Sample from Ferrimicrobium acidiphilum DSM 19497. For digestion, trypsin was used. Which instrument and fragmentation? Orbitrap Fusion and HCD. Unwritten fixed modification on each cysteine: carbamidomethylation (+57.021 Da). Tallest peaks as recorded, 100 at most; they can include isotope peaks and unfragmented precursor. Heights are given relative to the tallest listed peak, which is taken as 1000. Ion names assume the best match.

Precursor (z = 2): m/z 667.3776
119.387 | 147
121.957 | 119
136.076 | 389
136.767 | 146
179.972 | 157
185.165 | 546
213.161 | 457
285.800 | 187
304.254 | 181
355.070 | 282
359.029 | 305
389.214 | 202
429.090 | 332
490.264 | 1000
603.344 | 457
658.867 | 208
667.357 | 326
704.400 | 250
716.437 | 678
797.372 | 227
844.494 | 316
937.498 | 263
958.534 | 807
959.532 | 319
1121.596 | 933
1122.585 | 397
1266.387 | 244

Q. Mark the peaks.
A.
389.214 y_3 +QNK
603.344 y_5 +IT
716.437 y_6 +L
958.534 y_8 +NQ
1121.596 y_9 +Y
213.161 b_2 +VL
490.264 b_4 +YN
844.494 b_7 +QLI
185.165 a_2
658.867 prec-NH3²⁺
136.076 imm. Y
959.532 y_8 isotope

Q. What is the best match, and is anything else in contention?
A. VLYNQLITQNK
Confidence in the match: firm
Also possible: none